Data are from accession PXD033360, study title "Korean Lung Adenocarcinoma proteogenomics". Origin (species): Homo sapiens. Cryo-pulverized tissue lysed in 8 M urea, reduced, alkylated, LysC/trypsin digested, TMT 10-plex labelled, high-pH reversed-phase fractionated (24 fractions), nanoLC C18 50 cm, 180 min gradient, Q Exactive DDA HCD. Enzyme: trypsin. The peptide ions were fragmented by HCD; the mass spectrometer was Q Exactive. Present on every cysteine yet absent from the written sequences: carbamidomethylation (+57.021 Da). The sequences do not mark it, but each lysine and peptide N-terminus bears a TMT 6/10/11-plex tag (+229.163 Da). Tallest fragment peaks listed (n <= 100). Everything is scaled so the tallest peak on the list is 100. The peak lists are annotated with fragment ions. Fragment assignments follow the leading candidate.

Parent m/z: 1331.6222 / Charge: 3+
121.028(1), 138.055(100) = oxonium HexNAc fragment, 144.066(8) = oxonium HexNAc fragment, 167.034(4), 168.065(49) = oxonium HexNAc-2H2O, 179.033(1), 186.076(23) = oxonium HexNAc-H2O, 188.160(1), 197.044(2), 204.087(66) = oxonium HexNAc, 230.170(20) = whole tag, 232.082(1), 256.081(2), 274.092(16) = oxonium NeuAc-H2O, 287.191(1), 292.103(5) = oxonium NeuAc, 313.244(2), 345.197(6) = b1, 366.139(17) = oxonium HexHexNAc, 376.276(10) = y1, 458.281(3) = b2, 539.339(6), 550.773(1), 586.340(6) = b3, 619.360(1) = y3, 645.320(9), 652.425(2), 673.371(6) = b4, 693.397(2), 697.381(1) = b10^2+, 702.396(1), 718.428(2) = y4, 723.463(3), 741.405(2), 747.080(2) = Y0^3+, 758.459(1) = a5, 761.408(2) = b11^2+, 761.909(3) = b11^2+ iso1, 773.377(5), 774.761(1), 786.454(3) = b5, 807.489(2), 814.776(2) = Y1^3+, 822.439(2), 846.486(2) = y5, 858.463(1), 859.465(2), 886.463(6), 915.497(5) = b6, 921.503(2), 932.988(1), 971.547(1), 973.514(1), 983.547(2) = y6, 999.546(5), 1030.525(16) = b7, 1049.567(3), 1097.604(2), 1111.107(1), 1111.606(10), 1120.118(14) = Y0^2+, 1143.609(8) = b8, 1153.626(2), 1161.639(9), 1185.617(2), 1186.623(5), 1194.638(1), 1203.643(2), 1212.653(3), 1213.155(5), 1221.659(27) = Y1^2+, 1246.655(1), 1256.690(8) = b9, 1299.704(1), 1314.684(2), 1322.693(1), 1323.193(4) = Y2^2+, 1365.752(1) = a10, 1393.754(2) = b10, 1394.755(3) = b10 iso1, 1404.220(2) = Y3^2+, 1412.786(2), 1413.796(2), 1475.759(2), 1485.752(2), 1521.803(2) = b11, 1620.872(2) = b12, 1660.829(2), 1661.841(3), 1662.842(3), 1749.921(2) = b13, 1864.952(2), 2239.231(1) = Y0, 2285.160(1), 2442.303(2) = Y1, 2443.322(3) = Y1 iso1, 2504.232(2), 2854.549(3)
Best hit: DLQSLEDILHQVEN[Glycan:HexNAc4Hex4NeuAc1]K with an M+2 precursor 0.90
PTMs: an N-glycan of composition HexNAc4Hex4NeuAc1 on N14; Formula: C159[13C]8H274N28[15N]2O80; Protein: Fibrinogen gamma chain (FGG, P02679); Residues the ladder does not order: none